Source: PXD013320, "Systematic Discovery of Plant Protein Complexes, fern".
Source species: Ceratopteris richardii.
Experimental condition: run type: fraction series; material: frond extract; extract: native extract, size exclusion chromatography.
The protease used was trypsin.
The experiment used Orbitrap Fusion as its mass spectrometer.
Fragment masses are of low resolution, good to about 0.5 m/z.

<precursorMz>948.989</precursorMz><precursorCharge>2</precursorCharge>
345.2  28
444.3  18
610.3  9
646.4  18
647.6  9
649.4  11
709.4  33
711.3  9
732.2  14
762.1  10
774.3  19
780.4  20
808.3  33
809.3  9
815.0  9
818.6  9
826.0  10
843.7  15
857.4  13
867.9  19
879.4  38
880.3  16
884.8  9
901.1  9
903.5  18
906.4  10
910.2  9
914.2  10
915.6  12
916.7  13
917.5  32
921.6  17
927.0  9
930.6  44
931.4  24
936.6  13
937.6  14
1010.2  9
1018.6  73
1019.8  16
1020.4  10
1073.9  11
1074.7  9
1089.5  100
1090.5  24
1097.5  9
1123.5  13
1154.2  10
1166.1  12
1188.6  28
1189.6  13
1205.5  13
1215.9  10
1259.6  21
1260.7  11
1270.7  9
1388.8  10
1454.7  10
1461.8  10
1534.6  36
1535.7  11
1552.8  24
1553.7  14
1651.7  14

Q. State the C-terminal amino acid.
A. Arginine, written R.

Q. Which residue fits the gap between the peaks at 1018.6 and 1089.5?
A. gap=70.9; residue=alanine (A); residue mass=71.0

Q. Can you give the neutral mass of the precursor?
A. That works out to 1895.963 Da: (m/z − 1.00728) × 2.

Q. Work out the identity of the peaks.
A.
345.2  y(3) +VAR
444.3  y(4) +V
646.4  y(6) +TT
774.3  y(7) +Q
903.5  y(8) +E
1018.6  y(9) +D
1089.5  y(10) +A
1188.6  y(11) +V
1259.6  y(12) +A
1388.8  y(13) +E
709.4  b(6)
808.3  b(7) +V
879.4  b(8) +A
1123.5  b(10) +DE
1552.8  b(14)
1651.7  b(15) +V
610.3  a(5)
780.4  a(7)
1534.6  b(14)-H2O or y(14)-NH3
647.6  y(6) 13C
809.3  b(7) 13C
880.3  b(8) 13C
1019.8  y(9) 13C
1090.5  y(10) 13C
1189.6  y(11) 13C
1260.7  y(12) 13C
1553.7  b(14) 13C

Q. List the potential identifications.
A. VVFYEAVADEQTTVVAR
Conf.: 0.99